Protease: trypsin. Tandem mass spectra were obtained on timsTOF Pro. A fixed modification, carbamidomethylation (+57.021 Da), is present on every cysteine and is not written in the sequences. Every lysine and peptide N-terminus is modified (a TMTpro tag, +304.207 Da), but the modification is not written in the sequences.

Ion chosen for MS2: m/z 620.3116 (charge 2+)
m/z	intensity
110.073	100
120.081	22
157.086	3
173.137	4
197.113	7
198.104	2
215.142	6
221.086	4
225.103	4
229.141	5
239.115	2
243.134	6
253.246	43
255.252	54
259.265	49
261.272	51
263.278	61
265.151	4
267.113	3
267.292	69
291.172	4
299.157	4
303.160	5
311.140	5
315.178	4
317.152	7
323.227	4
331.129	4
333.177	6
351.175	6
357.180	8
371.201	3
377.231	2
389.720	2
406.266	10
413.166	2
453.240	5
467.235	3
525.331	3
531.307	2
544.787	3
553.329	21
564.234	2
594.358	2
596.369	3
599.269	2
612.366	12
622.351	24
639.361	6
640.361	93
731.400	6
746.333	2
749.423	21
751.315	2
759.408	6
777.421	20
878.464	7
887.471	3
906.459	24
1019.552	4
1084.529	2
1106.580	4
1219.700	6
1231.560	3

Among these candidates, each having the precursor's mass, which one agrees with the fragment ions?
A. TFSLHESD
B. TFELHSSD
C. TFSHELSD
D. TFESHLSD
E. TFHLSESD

C, namely TFSHELSD.

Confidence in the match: almost certain, 98%
Annotated peaks: {"b1+": 406.27, "b2+": 553.33, "b3+": 640.36, "b4+": 777.42, "b5+": 906.46, "b6+": 1019.55, "b7+": 1106.58, "b3-H2O+": 622.35, "b4-H2O+": 759.41, "b7-H2O++": 544.79, "a2+": 525.33, "a3+": 612.37, "a4+": 749.42, "a5+": 878.46, "imm(H)": 110.07, "imm(F)": 120.08}